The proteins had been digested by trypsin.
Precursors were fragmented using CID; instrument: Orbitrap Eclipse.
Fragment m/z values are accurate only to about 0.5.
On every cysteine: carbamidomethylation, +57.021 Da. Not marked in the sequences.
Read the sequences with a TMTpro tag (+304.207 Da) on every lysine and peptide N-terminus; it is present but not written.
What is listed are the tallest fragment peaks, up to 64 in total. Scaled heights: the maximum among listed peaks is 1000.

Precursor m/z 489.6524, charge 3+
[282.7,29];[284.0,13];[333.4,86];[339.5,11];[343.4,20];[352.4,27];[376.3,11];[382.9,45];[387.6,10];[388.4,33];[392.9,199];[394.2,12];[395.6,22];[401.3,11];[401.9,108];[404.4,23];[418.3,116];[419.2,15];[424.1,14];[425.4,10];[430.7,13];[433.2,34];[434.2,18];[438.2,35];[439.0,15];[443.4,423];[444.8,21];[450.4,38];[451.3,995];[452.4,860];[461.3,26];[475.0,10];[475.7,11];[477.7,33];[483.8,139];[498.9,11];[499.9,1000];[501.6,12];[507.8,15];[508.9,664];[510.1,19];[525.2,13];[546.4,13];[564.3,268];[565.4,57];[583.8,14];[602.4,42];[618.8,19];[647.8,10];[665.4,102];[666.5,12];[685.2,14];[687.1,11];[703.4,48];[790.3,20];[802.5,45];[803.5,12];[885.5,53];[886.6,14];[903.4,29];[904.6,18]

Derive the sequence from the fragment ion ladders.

The precursor is at m/z 489.6524, its charge is 3+, and its neutral mass is 1465.935 Da.

y ions, from the C-terminus, starting at water plus a proton (19.018):
y1 451.3: +432.3 = K(+304.21)
y2 564.3: +113.0 = L/I
y3 665.4: +101.1 = T
From the last y ion to the whole peptide (MH+): 801.5 = residues not identified by this step

We read the b series from the N-terminus, starting from a proton (1.007):
b? 602.4: +601.4 = possibly C(+57.02) + H, after taking off the terminal +304.21 (order not shown)
b? 703.4: +101.0 = T
b? 802.5: +99.1 = V
b? 903.4: +100.9 = T
MH+ - H2O - last b ion: 545.5 = possibly K(+304.21) + L/I (order not shown)

So far the sequence reads {601.4}TVTLK, with masses in place of the unread parts. Leu and Ile weigh the same, so both are written L.

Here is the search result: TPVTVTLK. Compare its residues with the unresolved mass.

[TMTpro]-TPV accounts for the 601.4 gap (calc. 601.376).
The peptide's calculated mass is 1465.937 Da.

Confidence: confident
Marked peaks: 282.7 -> y2(2+) | 333.4 -> y3(2+) | 343.4 -> b4-H2O(2+) | 352.4 -> b4(2+) | 382.9 -> y4(2+) | 392.9 -> b5-H2O(2+) | 401.9 -> b5(2+) | 443.4 -> b6-H2O(2+) | 451.3 -> y1 | 483.8 -> p-H2O(3+) | 499.9 -> b7-H2O(2+) | 508.9 -> b7(2+) | 564.3 -> y2 | 565.4 -> y2 M+1 | 602.4 -> b3 | 665.4 -> y3 | 666.5 -> y3 M+1 | 703.4 -> b4 | 802.5 -> b5 | 803.5 -> b5 M+1 | 885.5 -> b6-H2O | 886.6 -> b6-H2O M+1 | 903.4 -> b6 | 904.6 -> b6 M+1